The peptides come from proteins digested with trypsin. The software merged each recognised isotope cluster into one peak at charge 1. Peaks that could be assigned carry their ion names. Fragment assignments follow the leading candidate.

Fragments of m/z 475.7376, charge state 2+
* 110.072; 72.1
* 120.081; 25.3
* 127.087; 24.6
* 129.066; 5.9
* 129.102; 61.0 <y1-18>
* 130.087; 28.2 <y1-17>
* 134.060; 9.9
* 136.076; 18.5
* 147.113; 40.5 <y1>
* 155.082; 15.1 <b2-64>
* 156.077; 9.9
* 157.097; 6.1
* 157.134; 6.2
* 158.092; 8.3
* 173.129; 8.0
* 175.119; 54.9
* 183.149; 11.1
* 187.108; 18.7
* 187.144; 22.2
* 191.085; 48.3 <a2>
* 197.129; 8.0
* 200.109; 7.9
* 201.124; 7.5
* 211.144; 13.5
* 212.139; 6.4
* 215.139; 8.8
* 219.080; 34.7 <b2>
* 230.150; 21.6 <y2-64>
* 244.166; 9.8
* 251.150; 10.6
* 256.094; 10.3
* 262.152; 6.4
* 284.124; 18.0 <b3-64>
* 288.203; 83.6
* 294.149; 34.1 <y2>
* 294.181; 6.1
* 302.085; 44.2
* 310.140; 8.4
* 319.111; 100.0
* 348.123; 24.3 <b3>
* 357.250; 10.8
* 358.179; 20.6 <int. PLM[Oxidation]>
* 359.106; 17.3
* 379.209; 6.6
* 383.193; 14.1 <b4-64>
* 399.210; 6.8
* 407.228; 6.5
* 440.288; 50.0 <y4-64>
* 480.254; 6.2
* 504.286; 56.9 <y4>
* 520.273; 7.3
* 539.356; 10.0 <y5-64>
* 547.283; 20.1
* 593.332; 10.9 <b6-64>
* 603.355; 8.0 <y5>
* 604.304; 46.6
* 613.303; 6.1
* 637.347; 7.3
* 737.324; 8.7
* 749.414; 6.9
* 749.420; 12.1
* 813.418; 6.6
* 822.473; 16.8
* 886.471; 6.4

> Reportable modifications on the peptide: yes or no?
Yes, specifically oxidation on M1 and oxidation on M7.

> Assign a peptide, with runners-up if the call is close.
  M[Oxidation]AEVPLM[Oxidation]K: 99%

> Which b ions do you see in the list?
b2 and b3.

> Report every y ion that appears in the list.
y1, y2, y4 and y5.

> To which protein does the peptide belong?
SFRICE_000767 (SFRICE_000767, A0A2H1V3H6, Spodoptera frugiperda), residues 119 to 126 (other genes whose proteins hold it: 1).

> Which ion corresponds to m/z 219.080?
At m/z 219.080: b2, corresponding to the first 2 residues (MA), charge 1+.